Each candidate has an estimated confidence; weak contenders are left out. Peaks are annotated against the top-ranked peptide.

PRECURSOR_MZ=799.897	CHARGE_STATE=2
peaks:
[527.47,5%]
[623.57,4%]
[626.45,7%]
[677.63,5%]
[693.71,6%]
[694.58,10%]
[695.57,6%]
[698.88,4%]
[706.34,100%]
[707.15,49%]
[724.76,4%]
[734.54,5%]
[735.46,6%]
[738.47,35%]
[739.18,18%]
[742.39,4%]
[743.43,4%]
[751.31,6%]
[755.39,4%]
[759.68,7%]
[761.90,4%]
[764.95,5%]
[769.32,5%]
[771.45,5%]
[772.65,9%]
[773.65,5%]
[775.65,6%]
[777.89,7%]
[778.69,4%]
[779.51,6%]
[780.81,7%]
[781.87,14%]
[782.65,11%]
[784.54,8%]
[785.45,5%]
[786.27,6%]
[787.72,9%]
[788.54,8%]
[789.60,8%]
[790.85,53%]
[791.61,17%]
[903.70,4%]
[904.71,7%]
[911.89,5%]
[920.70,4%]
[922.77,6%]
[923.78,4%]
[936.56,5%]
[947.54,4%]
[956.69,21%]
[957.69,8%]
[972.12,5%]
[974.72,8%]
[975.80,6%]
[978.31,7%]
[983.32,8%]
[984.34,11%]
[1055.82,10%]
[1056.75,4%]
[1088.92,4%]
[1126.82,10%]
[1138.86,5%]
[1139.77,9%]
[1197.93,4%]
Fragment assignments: 527.47 (b(5)-NH3+), 626.45 (b(6)-NH3+), 706.34 (y(6)+), 707.15 (y(6)+ isotope), 775.65 (y(7)-H2O+), 790.85 (precursor-H2O++), 956.69 (y(8)+), 957.69 (y(8)+ isotope), 1055.82 (y(9)+), 1056.75 (y(9)+ isotope), 1126.82 (y(10)+), 1139.77 (b(10)+), 1197.93 (y(11)+)
Proposed peptides:
1. QSWAAVYSMDIVTK, 95%
Mods: none | Chemical formula: C72H111N17O22S | Calculated monoisotopic mass: 1597.7810 Da | Matched intensity: 44% | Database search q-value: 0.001 | Observed mass: 1597.779 Da

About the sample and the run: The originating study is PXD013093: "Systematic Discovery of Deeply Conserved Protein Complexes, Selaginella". Source organism: Selaginella moellendorffii. Recorded for this sample: run type: fraction series; material: green tissue; extract: native protein extract, size exclusion chromatography; fraction: SEC fraction 23. enzyme=trypsin. Acquisition was done on Orbitrap Fusion Lumos. MS2 resolution: low (0.5 m/z tolerance).